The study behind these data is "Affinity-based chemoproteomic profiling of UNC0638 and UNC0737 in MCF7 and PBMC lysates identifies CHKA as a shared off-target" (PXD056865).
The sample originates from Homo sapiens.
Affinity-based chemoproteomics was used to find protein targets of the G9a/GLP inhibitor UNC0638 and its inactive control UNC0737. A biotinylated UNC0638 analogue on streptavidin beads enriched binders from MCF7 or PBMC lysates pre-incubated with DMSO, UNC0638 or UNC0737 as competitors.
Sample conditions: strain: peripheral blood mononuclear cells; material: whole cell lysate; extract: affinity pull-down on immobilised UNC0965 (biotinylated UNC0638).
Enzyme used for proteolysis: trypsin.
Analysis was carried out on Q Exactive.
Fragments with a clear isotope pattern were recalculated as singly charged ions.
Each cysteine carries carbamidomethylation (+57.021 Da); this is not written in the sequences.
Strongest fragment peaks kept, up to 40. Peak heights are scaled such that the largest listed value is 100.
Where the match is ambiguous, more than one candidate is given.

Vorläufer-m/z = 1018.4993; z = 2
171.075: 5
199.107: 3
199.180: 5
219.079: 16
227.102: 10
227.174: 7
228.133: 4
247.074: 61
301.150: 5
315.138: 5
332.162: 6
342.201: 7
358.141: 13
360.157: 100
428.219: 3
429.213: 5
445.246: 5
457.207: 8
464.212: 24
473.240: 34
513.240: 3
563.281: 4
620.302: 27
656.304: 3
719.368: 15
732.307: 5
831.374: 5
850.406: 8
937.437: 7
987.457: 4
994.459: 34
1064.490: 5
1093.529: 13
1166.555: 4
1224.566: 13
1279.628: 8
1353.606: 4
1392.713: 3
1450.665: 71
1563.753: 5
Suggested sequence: DMIILPEMVGSMVGVYN(-17.03)GK - more likely than not
Observed mass: 2034.984 Da
Identified fragments:
171.075: 5 <none>
199.107: 3 <internal PE-CO>
199.180: 5 <internal II-CO>
219.079: 16 <a2>
227.102: 10 <internal PE>
227.174: 7 <internal II>
228.133: 4 <none>
247.074: 61 <b2>
301.150: 5 <y3>
315.138: 5 <none>
332.162: 6 <a3>
342.201: 7 <none>
358.141: 13 <internal PEM>
360.157: 100 <b3>
428.219: 3 <none>
429.213: 5 <none>
445.246: 5 <a4>
457.207: 8 <internal PEMV>
464.212: 24 <y4>
473.240: 34 <b4>
513.240: 3 <none>
563.281: 4 <y5>
620.302: 27 <y6>
656.304: 3 <none>
719.368: 15 <y7>
732.307: 5 <none>
831.374: 5 <none>
850.406: 8 <y8>
937.437: 7 <y9>
987.457: 4 <none>
994.459: 34 <y10>
1064.490: 5 <none>
1093.529: 13 <y11>
1166.555: 4 <none>
1224.566: 13 <y12>
1279.628: 8 <none>
1353.606: 4 <y13>
1392.713: 3 <none>
1450.665: 71 <y14>
1563.753: 5 <y15>